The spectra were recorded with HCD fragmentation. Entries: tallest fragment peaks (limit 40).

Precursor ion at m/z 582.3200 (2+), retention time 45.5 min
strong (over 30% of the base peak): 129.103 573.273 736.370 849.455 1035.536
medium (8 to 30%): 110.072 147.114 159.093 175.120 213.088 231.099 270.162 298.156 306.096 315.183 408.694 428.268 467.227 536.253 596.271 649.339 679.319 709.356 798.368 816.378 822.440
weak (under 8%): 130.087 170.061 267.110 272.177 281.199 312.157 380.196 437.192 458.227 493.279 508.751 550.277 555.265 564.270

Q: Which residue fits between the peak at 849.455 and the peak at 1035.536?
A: For a gap of 186.081, the match is tryptophan (W), with residue mass 186.079.

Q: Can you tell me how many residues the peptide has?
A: 9 residues in total.

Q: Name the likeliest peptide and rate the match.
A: KWISIMTER (confidence 0.99)

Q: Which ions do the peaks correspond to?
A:
immonium W 159.093
y1 175.120
internal TE-H2O 213.088
internal TE 231.099
b2-NH3 298.156
b2 315.183
b3 428.268
y4 536.253
y5 649.339
y6 736.370
y7 849.455
y8 1035.536

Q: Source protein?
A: Annexin A2 (ANXA2, P07355), residues 212 to 220; the same sequence is also encoded elsewhere (other genes: 1).